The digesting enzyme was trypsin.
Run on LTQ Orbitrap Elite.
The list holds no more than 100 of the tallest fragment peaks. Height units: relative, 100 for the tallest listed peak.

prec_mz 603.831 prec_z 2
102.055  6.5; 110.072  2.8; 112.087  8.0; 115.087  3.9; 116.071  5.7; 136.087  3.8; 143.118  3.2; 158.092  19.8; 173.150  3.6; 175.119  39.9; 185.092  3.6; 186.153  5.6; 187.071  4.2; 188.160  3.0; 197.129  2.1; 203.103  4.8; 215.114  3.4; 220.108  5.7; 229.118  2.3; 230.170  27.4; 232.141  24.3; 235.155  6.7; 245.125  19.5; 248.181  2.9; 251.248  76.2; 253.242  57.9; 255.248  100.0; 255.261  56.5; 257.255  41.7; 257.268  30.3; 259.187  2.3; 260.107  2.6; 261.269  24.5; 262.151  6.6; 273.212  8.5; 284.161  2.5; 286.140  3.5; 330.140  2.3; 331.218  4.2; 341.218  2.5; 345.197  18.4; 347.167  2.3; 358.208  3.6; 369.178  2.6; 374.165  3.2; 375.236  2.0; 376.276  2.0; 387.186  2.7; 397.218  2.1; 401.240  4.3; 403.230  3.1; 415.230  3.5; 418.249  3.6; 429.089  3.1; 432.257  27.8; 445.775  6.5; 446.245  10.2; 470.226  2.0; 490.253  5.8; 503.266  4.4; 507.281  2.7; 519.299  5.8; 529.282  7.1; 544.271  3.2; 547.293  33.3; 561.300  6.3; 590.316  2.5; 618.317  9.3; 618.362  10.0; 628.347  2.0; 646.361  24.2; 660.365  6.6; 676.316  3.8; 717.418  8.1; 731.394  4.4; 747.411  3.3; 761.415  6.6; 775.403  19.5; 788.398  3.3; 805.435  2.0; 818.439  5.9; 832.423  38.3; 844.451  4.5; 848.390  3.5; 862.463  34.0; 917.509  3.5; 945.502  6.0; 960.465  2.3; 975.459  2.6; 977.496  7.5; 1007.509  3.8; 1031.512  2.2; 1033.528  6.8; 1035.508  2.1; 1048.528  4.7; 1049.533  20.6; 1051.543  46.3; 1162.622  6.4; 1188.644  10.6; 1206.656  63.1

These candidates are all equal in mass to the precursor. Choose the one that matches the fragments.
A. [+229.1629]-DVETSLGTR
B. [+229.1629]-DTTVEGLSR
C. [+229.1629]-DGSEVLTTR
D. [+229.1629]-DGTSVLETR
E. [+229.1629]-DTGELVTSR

The peptide is [+229.1629]-DTTVEGLSR (B). The counts of b and y ions that match are 3 for A, 15 for B, 5 for C, 6 for D and 9 for E.

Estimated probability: 99%
Peak labels: y1 at 175.119 | y2 at 262.151 | y3 at 375.236 | y4 at 432.257 | y5 at 561.300 | y6 at 660.365 | y7 at 761.415 | y8 at 862.463 | b1 at 345.197 | b2 at 446.245 | b3 at 547.293 | b4 at 646.361 | b5 at 775.403 | b6 at 832.423 | b7 at 945.502 | y1-NH3 at 158.092 | y2-NH3 at 245.125 | y3-NH3 at 358.208 | y4-NH3 at 415.230 | y5-NH3 at 544.271 | y8-H2O at 844.451 | b3-H2O at 529.282 | b4-H2O at 628.347 | a2 at 418.249 | a3 at 519.299 | a4 at 618.362 | a5 at 747.411 | a7 at 917.509 | parent at 1206.656 | VEG internal at 286.140 | TVEG internal at 387.186 | imm(E) at 102.055 | imm(R-NH3) at 112.087 | cleaved tag at 230.170